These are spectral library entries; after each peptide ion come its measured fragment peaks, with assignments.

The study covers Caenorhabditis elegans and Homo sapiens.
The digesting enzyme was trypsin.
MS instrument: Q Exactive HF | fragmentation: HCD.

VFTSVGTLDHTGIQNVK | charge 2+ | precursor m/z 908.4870
[129.102, 50] <y1-H2O>|[130.087, 30] <y1-NH3>|[136.076, 43]|[143.119, 18]|[147.113, 70] <y1>|[152.057, 43]|[155.081, 17]|[159.113, 17] <int(SV-CO)>|[169.097, 18] <int(SV-H2O)>|[171.077, 24]|
[175.119, 42]|[183.113, 15]|[187.108, 15] <int(SV)>|[199.108, 18]|[201.123, 20]|[203.103, 35]|[213.088, 16]|[215.139, 17] <int(TL)>|[216.097, 15]|[219.149, 75] <a2>|
[231.098, 82]|[242.151, 19] <int(IQ)>|[244.166, 28]|[246.180, 16] <y2>|[247.144, 100] <b2>|[258.109, 27]|[270.145, 17]|[302.134, 56]|[302.727, 20]|[318.145, 19]|
[330.182, 23] <b3-H2O>|[341.218, 74]|[348.194, 16] <b3>|[356.193, 15] <int(IQN)>|[399.202, 32]|[417.211, 45] <b4-H2O>|[455.228, 23]|[488.278, 24] <y4>|[516.282, 16] <b5-H2O>|[625.313, 16]|
[641.844, 18] <y12^2>|[658.392, 21] <y6>|[661.426, 16]|[734.887, 22] <y14^2>|[759.434, 33] <y7>|[785.413, 21] <y15^2>|[834.448, 82]|[864.482, 26]|[891.487, 16]|[896.495, 41] <y8>|
[899.481, 15] <precursor-H2O^2>|[1011.518, 31] <y9>|[1052.542, 20]|[1062.505, 17]|[1124.600, 20] <y10>|[1225.641, 18] <y11>|[1264.660, 25] <y12-H2O>|[1282.666, 83] <y12>|[1283.650, 45]|[1359.693, 38]|
[1360.686, 40]|[1381.728, 17] <y13>|[1468.763, 23] <y14>|[1523.715, 15]
Assignment confidence: almost certain

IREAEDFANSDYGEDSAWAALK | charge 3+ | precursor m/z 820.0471
[169.098, 27]|[169.134, 12]|[175.120, 19]|[183.113, 9]|[184.073, 9] <int(NS-H2O)>|[185.055, 8]|[186.088, 13] <int(AN)>|[187.071, 11] <int(GE)>|[197.129, 14]|[200.139, 9]|
[201.123, 11]|[202.082, 23] <int(NS)>|[245.077, 8] <int(ED)>|[251.102, 11]|[253.166, 9] <b2-NH3>|[260.197, 25] <y2>|[270.191, 9] <b2>|[282.182, 19]|[286.139, 9]|[299.098, 11] <int(NSD-H2O)>|
[300.082, 11]|[317.109, 9] <int(NSD)>|[329.160, 13] <int(AWA)>|[331.234, 30] <y3>|[371.120, 10]|[402.272, 43] <y4>|[417.209, 11]|[470.270, 9] <b4>|[567.268, 10] <b10^2>|[572.253, 8]|
[588.354, 24] <y5>|[589.350, 11]|[599.319, 21] <b5>|[600.314, 9]|[602.255, 10]|[655.294, 27]|[659.388, 11] <y6>|[714.343, 100] <b6>|[746.427, 23] <y7>|[747.416, 11]|
[756.383, 11]|[788.323, 9]|[861.426, 84] <b7>|[863.422, 10]|[885.421, 12]|[904.461, 21]|[905.450, 13]|[932.449, 60] <b8>|[986.482, 17]|[990.485, 17] <y9>|
[991.458, 20]|[1029.484, 9] <y10-H2O>|[1046.494, 20] <b9>|[1047.509, 80] <y10>|[1099.551, 12]|[1104.519, 9]|[1210.568, 21] <y11>|[1211.578, 21] <y11 13C>|[1231.530, 13] <b11-NH3>|[1232.544, 17] <b11-NH3 13C>|
[1248.552, 58] <b11>|[1325.605, 14] <y12>|[1326.589, 11]|[1413.635, 8]
Assignment confidence: almost certain

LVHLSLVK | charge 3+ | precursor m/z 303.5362
[70.066, 9]|[72.081, 31] <imm V>|[81.071, 6]|[84.081, 21] <imm K-NH3>|[85.066, 3]|[86.097, 100] <imm L/I>|[102.092, 12]|[103.051, 4]|[110.072, 29] <imm H>|[112.112, 4]|
[114.566, 3]|[120.081, 14]|[123.117, 21]|[128.107, 2]|[129.102, 26] <y1-H2O>|[130.086, 23] <y1-NH3>|[133.076, 6]|[143.094, 21]|[147.113, 36] <y1>|[155.106, 2]|
[156.102, 2]|[164.118, 2]|[165.048, 3]|[166.062, 16]|[173.128, 6] <int(LS-CO)>|[175.119, 9]|[185.165, 5] <a2>|[201.124, 4] <int(LS)>|[202.108, 6]|[209.140, 8] <int(VH-CO)>|
[210.056, 3]|[220.108, 8]|[223.156, 3] <int(HL-CO)>|[227.140, 3]|[234.178, 7]|[237.135, 22] <int(VH)>|[245.150, 4]|[246.181, 12] <y2>|[251.150, 8] <int(HL)>|[260.113, 13]|
[261.033, 2]|[275.176, 8]|[284.186, 2]|[286.150, 3]|[296.197, 7] <int(LSL-H2O)>|[313.188, 3]|[314.208, 3] <int(LSL)>|[332.208, 2]|[338.182, 3] <int(HLS)>|[345.224, 2]|
[348.723, 27] <y6^2>|[350.219, 12] <b3>|[359.264, 3] <y3>|[398.261, 5] <y7^2>|[419.242, 3]|[433.257, 3]|[437.252, 4] <int(VHLS)>|[446.298, 6] <y4>|[451.267, 4] <int(HLSL)>|[460.218, 5]|
[522.337, 3] <a5>|[532.325, 4] <b5-H2O>|[550.333, 6] <b5>|[559.381, 10] <y5>
Assignment confidence: almost certain

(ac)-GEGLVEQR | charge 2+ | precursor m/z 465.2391
[70.066, 76]|[72.081, 40] <imm V>|[84.045, 18] <imm E-H2O>|[84.082, 23]|[86.091, 6]|[86.097, 100] <imm L/I>|[98.097, 27]|[100.040, 17] <b1>|[100.112, 10]|[101.071, 10] <imm Q>|
[102.055, 37] <imm E>|[110.072, 24]|[120.081, 20]|[129.066, 6]|[129.103, 34]|[130.050, 10]|[130.086, 28]|[136.076, 12]|[143.118, 16]|[147.113, 45]|
[155.117, 15]|[172.072, 7]|[175.119, 33] <y1>|[183.148, 8]|[183.186, 30]|[186.087, 6]|[187.070, 6]|[187.144, 8]|[197.129, 17]|[199.108, 30]|
[201.123, 12]|[202.083, 11]|[210.064, 9]|[211.180, 26]|[213.033, 19]|[215.139, 22]|[227.102, 9]|[229.082, 39] <b2>|[233.128, 6]|[239.175, 7]|
[240.133, 8]|[242.150, 7]|[258.145, 7]|[260.196, 14]|[262.139, 12]|[268.093, 9] <b3-H2O>|[275.172, 7]|[286.103, 47] <b3>|[299.171, 10]|[303.177, 27] <y2>|
[331.124, 8]|[361.204, 9]|[432.221, 28] <y3>|[499.285, 6]|[502.321, 6]|[531.289, 41] <y4>|[555.254, 8]|[573.266, 10]|[603.367, 8]|[644.373, 6] <y5>|
[691.329, 20]|[701.392, 19] <y6>|[702.409, 13]|[831.447, 6]
Assignment confidence: almost certain

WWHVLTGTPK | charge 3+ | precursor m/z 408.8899
[86.097, 100] <imm L/I>|[100.076, 8]|[101.071, 4]|[102.056, 6]|[110.072, 24] <imm H>|[113.072, 4]|[116.071, 5]|[120.081, 21]|[127.087, 5]|[129.102, 29] <y1-H2O>|
[130.065, 73]|[130.086, 16] <y1-NH3>|[132.081, 35]|[136.076, 7]|[143.118, 4]|[145.097, 18]|[147.113, 28] <y1>|[155.082, 11]|[159.077, 6] <int(TG)>|[159.091, 51] <imm W>|
[166.061, 4]|[170.060, 28]|[173.093, 16]|[173.128, 11]|[175.119, 18]|[183.113, 4]|[183.149, 4]|[185.165, 6]|[187.145, 8] <int(LT-CO)>|[193.139, 10]|
[197.129, 6] <int(LT-H2O)>|[199.180, 6]|[201.124, 7]|[211.144, 4]|[215.140, 6] <int(LT)>|[226.156, 14] <y2-H2O>|[237.134, 6] <int(HV)>|[244.166, 71] <y2>|[260.197, 4]|[268.166, 6]|
[288.203, 5]|[324.145, 11] <int(WH)>|[334.129, 7]|[336.145, 10]|[362.126, 6]|[364.139, 17]|[384.223, 13] <y4-H2O>|[423.213, 5] <int(WHV)>|[426.749, 5] <y8^2>|[463.210, 8]|
[465.201, 7]|[485.271, 7] <y5-H2O>|[493.197, 14]|[496.324, 5]|[498.345, 8]|[499.341, 4]|[503.282, 13] <y5>|[510.225, 15] <b3>|[530.330, 6]|[531.330, 10]|
[598.359, 5] <y6-H2O>|[616.368, 9] <y6>|[644.410, 8]|[715.438, 7] <y7>
Assignment confidence: almost certain

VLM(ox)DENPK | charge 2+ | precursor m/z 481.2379
[70.066, 29] <imm P>|[72.081, 84] <imm V>|[74.061, 6]|[84.045, 17] <imm E-H2O>|[84.081, 30] <imm K-NH3>|[86.097, 100] <imm L/I>|[87.056, 9] <imm N>|[88.040, 10] <imm D>|[100.076, 7]|[101.072, 13]|
[102.055, 15] <imm E>|[107.050, 7]|[110.072, 32]|[120.081, 10]|[129.066, 12]|[129.102, 53] <y1-H2O>|[130.086, 20] <y1-NH3>|[136.076, 21]|[141.102, 8]|[143.082, 6]|
[143.118, 14]|[145.097, 6]|[147.113, 43] <y1>|[155.081, 9]|[155.118, 8]|[159.113, 87]|[169.134, 6]|[171.113, 19]|[173.092, 6]|[173.129, 12]|
[175.119, 21]|[183.077, 6]|[183.113, 6]|[185.165, 38] <a2>|[187.108, 44]|[197.129, 11]|[199.109, 6]|[200.140, 10]|[201.124, 7]|[213.160, 10] <b2>|
[215.139, 7]|[216.097, 6]|[218.149, 12]|[240.135, 7]|[244.166, 17] <y2>|[253.093, 13]|[258.144, 7]|[260.196, 10]|[280.064, 10]|[283.177, 10]|
[286.177, 7]|[302.724, 6]|[399.703, 8]|[449.192, 6]|[487.253, 8] <y4>|[505.262, 14]|[562.275, 9]|[602.275, 6] <y5>|[604.338, 12]|[633.315, 30]|
[675.368, 16]|[685.314, 14] <y6-CH4SO>|[749.309, 11] <y6>|[774.433, 11]
Assignment confidence: almost certain